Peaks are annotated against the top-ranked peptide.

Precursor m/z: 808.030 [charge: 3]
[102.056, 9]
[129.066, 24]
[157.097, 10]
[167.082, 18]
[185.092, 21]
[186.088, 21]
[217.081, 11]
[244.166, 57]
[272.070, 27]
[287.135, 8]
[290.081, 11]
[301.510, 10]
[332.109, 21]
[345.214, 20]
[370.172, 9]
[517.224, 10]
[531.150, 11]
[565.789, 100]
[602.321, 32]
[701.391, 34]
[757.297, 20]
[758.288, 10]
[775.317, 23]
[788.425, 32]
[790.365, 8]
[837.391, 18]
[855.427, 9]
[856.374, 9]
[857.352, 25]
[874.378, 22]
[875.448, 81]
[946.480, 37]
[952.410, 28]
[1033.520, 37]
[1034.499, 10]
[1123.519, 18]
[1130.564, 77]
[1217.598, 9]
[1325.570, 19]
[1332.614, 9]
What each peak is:
102.06: imm(E)
157.10: internal SP-CO
167.08: internal SP-H2O
185.09: internal SP
186.09: b2
217.08: internal SE
244.17: y2
287.14: b3
332.11: internal SED
345.21: y3
370.17: b4-H2O
517.22: b5
565.79: y11++
602.32: y5
701.39: y6
757.30: b7-H2O
758.29: b7-NH3
775.32: b7
788.43: y7
856.37: b8-H2O
857.35: b8-NH3
874.38: b8
875.45: y8
946.48: y9
1033.52: y10
1130.56: y11
1217.60: y12
1332.61: y13
Possible sequences:
1. ANTTEEEVSEDSPSASSVEQTPK | 99%
Modifications: none | Elemental formula: C97H156N26O46 | Calculated mass: 2421.0667 Da | Share of listed intensity explained: 80% | Bond coverage: 16 of 22 | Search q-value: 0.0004 | Residues whose order the peaks leave open: A1-N2, T4-E5, S9-E10, E19-Q20, P22-K23

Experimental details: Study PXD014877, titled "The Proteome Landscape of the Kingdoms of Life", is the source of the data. Sample conditions: organism: Gallus gallus; fraction: high-pH fraction 7. The protease used was trypsin. Setup: Q Exactive, HCD.